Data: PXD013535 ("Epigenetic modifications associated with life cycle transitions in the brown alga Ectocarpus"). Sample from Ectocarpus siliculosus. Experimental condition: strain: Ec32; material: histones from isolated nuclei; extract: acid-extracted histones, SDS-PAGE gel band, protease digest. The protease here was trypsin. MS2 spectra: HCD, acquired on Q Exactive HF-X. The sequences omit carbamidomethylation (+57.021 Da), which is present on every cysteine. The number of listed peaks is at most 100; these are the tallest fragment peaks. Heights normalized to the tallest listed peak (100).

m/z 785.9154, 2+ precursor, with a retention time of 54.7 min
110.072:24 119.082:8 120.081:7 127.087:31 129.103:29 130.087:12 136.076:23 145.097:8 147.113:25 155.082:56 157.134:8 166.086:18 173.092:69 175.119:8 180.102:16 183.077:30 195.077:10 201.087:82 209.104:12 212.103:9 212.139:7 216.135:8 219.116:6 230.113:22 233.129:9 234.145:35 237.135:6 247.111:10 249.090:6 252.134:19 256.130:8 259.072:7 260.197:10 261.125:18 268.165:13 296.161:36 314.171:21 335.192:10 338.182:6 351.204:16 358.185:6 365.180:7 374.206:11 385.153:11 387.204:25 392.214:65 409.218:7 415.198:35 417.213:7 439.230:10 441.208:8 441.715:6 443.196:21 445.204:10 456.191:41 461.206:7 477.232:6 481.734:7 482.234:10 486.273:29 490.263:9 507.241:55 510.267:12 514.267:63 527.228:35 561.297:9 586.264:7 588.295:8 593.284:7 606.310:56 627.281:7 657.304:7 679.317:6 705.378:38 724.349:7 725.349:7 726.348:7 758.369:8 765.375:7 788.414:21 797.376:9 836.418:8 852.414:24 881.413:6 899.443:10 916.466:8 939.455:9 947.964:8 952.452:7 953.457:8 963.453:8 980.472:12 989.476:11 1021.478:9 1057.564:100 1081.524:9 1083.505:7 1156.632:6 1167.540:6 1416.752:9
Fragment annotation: 147.11 y1, 490.26 y6, 561.30 y7, 1057.56 y13, 1156.63 y14, 1416.75 y16, 155.08 b2, 252.13 b3, 415.20 b4, 514.27 b5, 129.10 y1-H2O, 130.09 y1-NH3, 127.09 a2, 387.20 a4, 486.27 a5, 212.10 internal-PGG, 230.11 internal-ATG, 417.21 internal-YVPG, 136.08 imm(Y)
Putative peptide: GPPYVPGGITAATGGAGK - fairly high, 90%
Modifications: none
Formula: C70H111N19O22
Monoisotopic mass: 1569.8151 Da
Precursor error: +0.7 ppm
Matched intensity: 30%
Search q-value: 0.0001
Protein: Aquarius intron-binding protein similar to aquarius (Aqr, D7FMQ9)
Position in protein: 265-282
Likely co-fragmented peptide: EALM(+15.99)TTVHAMTATQM(+15.99)VVDGTSK [z=3] - 201.09 b2, 234.15 y2, 314.17 b3, 335.19 y3, 392.21 y4, 461.21 b4, 507.24 y5, 606.31 y6, 705.38 y7, 852.41 y8, 980.47 y9, 1081.52 y10